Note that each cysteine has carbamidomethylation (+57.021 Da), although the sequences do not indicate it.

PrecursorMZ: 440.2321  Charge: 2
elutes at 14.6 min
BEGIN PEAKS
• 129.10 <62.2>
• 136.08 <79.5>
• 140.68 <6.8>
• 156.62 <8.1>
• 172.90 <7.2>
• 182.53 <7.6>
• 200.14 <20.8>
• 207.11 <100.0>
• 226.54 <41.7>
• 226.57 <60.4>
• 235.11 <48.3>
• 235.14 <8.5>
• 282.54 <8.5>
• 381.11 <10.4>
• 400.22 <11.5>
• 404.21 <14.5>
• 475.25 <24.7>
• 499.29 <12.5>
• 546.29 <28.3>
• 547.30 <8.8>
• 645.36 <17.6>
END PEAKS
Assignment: AYVAAKEQ, 0.99
Chemical formula: C39H62N10O13
Precursor mass error: -0.2 ppm
Share of listed intensity explained: 59%
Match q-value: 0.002
Fragment assignments: 207.11 a2 | 136.08 immonium Y | 235.11 b2 | 546.29 y5 | 475.25 y4 | 200.14 AK internal | 645.36 y6 | 404.21 y3 | 400.22 AAKE internal

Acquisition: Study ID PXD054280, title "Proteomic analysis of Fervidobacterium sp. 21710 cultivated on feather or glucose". Recorded for this sample: organism: Fervidobacterium sp; strain: DSM 21710; genome: CP126500. The digesting enzyme was trypsin. Note that the instrument was Orbitrap Exploris 480.